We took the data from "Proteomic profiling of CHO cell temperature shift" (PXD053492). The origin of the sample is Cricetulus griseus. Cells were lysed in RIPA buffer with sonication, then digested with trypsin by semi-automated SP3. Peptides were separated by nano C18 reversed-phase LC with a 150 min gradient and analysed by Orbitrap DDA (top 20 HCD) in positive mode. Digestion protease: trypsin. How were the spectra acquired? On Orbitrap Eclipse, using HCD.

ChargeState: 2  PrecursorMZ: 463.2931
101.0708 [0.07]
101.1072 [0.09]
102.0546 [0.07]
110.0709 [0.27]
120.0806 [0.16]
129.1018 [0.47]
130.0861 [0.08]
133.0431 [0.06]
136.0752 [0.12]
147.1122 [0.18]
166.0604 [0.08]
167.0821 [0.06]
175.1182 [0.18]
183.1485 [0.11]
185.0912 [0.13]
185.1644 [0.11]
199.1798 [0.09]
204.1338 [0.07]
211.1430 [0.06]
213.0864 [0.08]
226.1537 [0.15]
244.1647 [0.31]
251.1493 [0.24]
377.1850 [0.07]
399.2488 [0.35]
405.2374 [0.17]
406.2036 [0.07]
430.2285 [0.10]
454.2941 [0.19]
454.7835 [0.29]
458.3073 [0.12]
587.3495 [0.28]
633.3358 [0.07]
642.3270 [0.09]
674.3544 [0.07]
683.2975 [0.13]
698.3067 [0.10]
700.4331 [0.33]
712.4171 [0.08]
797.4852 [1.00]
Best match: KPLEAVLR, 0.99
Modified residues: none; Chemical formula: C42H76N12O11; Error: -4.3 ppm; Share of listed intensity explained: 45%; Bond coverage: 5 of 7; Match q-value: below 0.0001; Measured neutral mass: 924.572 Da
Assigned peaks:
101.0708 [0.07] [?]
101.1072 [0.09] [a(1)]
102.0546 [0.07] [imm(E)]
110.0709 [0.27] [?]
120.0806 [0.16] [?]
129.1018 [0.47] [?]
130.0861 [0.08] [?]
133.0431 [0.06] [?]
136.0752 [0.12] [?]
147.1122 [0.18] [?]
166.0604 [0.08] [?]
167.0821 [0.06] [?]
175.1182 [0.18] [y(1)]
183.1485 [0.11] [int(PL-28)]
185.0912 [0.13] [?]
185.1644 [0.11] [?]
199.1798 [0.09] [?]
204.1338 [0.07] [?]
211.1430 [0.06] [int(PL)]
213.0864 [0.08] [?]
226.1537 [0.15] [b(2)]
244.1647 [0.31] [?]
251.1493 [0.24] [?]
377.1850 [0.07] [?]
399.2488 [0.35] [y(7)^2]
405.2374 [0.17] [?]
406.2036 [0.07] [?]
430.2285 [0.10] [?]
454.2941 [0.19] [?]
454.7835 [0.29] [precursor-17^2]
458.3073 [0.12] [y(4)]
587.3495 [0.28] [y(5)]
633.3358 [0.07] [?]
642.3270 [0.09] [?]
674.3544 [0.07] [?]
683.2975 [0.13] [?]
698.3067 [0.10] [?]
700.4331 [0.33] [y(6)]
712.4171 [0.08] [?]
797.4852 [1.00] [y(7)]